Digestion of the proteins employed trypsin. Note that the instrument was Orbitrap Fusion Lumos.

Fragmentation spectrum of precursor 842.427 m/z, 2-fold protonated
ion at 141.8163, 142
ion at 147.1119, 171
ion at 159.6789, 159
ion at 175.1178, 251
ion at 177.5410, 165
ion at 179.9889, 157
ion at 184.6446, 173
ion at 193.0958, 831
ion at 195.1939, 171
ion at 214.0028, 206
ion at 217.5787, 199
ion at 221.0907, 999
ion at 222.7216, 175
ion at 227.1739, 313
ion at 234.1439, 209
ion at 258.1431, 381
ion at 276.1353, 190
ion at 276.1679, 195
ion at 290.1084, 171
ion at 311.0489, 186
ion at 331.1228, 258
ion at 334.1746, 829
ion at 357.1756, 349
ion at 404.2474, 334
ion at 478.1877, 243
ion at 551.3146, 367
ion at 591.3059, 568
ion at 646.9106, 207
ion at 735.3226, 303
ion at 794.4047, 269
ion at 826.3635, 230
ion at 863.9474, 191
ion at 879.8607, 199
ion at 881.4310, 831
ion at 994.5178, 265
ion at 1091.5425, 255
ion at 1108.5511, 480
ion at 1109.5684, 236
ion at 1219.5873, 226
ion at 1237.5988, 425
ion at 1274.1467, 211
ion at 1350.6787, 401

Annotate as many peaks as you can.
ion	m/z
y1	147.11
y3	404.25
y4	551.31
y6	794.40
y7	881.43
y8	994.52
y9	1108.55
y10	1237.60
y11	1350.68
b2	221.09
b3	334.17
y2-H2O	258.14
y10-H2O	1219.59
a2	193.10
int IL	227.17
int FK	276.17
int SNE	331.12
int LEN	357.18
int SNEF	478.19

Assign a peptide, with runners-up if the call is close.
  GYILENISNEFKEK (firm, 99%)